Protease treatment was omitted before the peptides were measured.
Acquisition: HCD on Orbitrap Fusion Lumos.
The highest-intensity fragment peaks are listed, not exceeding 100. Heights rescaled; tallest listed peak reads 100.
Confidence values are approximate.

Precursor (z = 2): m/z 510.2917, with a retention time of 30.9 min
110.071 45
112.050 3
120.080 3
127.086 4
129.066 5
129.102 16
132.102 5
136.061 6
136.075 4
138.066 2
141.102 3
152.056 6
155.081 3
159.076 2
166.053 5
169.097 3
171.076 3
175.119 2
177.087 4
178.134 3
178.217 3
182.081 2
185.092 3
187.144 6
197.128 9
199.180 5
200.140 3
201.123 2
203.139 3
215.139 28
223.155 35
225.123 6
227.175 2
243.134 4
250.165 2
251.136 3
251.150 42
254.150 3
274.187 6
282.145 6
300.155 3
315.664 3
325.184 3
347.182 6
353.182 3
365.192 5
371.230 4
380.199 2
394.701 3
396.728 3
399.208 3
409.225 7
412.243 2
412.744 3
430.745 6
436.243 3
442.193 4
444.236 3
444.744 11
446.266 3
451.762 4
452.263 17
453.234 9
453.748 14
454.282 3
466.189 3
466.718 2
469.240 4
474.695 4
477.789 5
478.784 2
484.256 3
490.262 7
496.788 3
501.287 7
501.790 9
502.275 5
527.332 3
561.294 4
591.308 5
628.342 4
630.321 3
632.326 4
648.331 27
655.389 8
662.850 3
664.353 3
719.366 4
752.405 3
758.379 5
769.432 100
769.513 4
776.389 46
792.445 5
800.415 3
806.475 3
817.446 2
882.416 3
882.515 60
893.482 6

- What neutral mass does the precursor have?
  1018.569 Da, found by subtracting 1.00728 from the m/z and multiplying the difference by 2.

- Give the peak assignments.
  y1 +L at 132.102 | y2 +A at 203.139 | y4 +PA at 371.230 | y5 +R at 527.332 | y6 +Q at 655.389 | y7 +N at 769.432 | y8 +L at 882.515 | b2 +HL at 251.150 | b3 +N at 365.192 | b5++ +QR at 325.184 | b7 +PA at 817.446 | b7++ at 409.225 | b8++ +A at 444.744 | y7-NH3 at 752.405 | b3-H2O at 347.182 | b5-NH3 at 632.326 | b7-NH3 at 800.415 | a2 at 223.155 | p-H2O++ at 501.287 | internal-PA-CO at 141.102 | internal-PA at 169.097 | internal-NQR at 399.208 | imm H at 110.071 | p-H2O++ iso1 at 501.790

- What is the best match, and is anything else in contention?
  HLNQRPAAL
Probability correct: 0.99

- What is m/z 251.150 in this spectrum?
  Assignment for m/z 251.150: b2, i.e. the first 2 residues (HL), charge 1+.

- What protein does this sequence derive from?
  TELO2-interacting protein 1 homolog (TTI1, O43156), residues 791 to 799.

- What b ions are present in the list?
  b2, b3, b5, b7 and b8.